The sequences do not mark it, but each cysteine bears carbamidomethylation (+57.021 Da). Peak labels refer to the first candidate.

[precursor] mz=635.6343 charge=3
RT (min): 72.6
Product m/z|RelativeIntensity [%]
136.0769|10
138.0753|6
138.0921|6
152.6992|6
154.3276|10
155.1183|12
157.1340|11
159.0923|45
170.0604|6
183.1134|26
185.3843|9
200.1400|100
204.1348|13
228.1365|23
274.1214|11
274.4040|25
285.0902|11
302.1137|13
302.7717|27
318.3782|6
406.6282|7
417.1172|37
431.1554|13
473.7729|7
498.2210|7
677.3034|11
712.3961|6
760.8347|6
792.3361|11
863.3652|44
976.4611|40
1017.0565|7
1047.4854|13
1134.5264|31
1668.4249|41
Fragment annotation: {"204.1348": "y2 +GK", "677.3034": "y6", "792.3361": "y7 +D", "863.3652": "y8 +A", "976.4611": "y9 +I", "1047.4854": "y10 +A", "1134.5264": "y11 +S", "228.1365": "b2 +NL", "200.1400": "a2", "302.1137": "internal WD", "431.1554": "internal WDE", "159.0923": "imm(W)"}
Call: NLWDEISAIADDDKDGK (0.99)
Molecular formula: C81H125N21O32
Theoretical neutral mass: 1903.8800 Da
Intensity explained: 54%
Bond coverage: 8 of 16
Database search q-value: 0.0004
Source protein: GH15296p (Scp1, Q8MSI2)
Location: 60-76
Observed mass: 1903.881 Da
Order taken from the database: N1-L2, W3-I6, D12-D15, G16-K17

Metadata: Organism(s): Drosophila melanogaster. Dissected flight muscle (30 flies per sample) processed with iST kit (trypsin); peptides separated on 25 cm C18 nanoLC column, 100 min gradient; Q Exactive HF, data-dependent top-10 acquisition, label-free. Sample details: material: flight muscle. Protease: trypsin. Fragmentation by HCD; spectra measured on Q Exactive HF.